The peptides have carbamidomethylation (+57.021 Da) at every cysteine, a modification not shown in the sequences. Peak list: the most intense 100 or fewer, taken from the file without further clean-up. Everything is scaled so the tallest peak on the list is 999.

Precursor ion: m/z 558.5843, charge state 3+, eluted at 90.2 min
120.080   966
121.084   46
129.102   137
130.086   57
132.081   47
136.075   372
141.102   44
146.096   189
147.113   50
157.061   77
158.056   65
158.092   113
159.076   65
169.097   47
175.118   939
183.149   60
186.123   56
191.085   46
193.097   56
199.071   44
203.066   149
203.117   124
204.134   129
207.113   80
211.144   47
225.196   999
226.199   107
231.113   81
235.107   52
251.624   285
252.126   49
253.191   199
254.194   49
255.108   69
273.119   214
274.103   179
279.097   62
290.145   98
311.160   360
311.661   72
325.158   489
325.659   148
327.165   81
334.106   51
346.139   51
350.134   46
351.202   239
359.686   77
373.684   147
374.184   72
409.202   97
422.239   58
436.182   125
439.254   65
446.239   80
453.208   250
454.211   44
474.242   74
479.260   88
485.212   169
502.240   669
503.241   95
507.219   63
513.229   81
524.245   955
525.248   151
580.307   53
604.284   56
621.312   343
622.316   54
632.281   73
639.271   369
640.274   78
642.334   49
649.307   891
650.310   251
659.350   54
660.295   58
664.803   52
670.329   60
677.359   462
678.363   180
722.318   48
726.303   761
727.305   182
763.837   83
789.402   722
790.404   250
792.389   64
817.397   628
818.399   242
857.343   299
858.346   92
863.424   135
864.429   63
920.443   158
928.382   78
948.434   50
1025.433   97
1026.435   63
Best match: [Delta:H(2)C(2)]-FGDRFPAMSDAYDR [85%]
PTMs: an acetaldehyde adduct on the N-terminus
Calculated monoisotopic mass: 1672.7304 Da
Intensity explained: 74%
Bonds covered: 12 of 13
Protein's organism: Homo sapiens
Precursor neutral mass: 1672.731 Da
Interpreted peaks: 120.080 -> imm F; 121.084 -> imm F 13C; 136.075 -> imm Y; 141.102 -> int PA-CO; 146.096 -> a1; 158.092 -> y1-NH3; 169.097 -> int PA; 175.118 -> y1; 203.066 -> int SD; 203.117 -> a2; 207.113 -> int AY-CO; 231.113 -> b2; 235.107 -> int AY; 251.624 -> b4^2; 252.126 -> b4^2 13C; 273.119 -> y2-NH3; 274.103 -> int SDA; 279.097 -> int YD; 290.145 -> y2; 325.158 -> b5^2; 325.659 -> b5^2 13C; 334.106 -> int MSD; 346.139 -> b3; 350.134 -> int DAY; 373.684 -> b6^2; 374.184 -> b6^2 13C; 409.202 -> b7^2; 436.182 -> y3-NH3; 453.208 -> y3; 454.211 -> y3 13C; 474.242 -> a4; 485.212 -> b4-NH3; 502.240 -> b4; 503.241 -> b4 13C; 507.219 -> y4-NH3; 524.245 -> y4; 525.248 -> y4 13C; 621.312 -> a5; 622.316 -> a5 13C; 632.281 -> b5-NH3; 639.271 -> y5; 640.274 -> y5 13C; 649.307 -> b5; 650.310 -> b5 13C; 664.803 -> y11^2; 722.318 -> y12^2; 726.303 -> y6; 727.305 -> y6 13C; 789.402 -> a7; 790.404 -> a7 13C; 817.397 -> b7; 818.399 -> b7 13C; 857.343 -> y7; 858.346 -> y7 13C; 920.443 -> a8; 928.382 -> y8; 948.434 -> b8; 1025.433 -> y9; 1026.435 -> y9 13C

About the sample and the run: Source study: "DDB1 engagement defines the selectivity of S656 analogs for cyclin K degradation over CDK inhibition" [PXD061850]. The analysed material came from Homo sapiens. The study characterises S656, a molecular glue degrader that drives CRL4-dependent degradation of cyclin K, found in a phenotypic screen of primary acute myeloid leukemia specimens. Whole-proteome mass spectrometry compared OCI-AML5 cells treated for 5 hours with 8 µM S656 or DMSO vehicle in biological triplicate. Recorded for this sample: strain: OCI-AML5; material: cells. The peptides come from proteins digested with trypsin. Instrument: Q Exactive HF, HCD.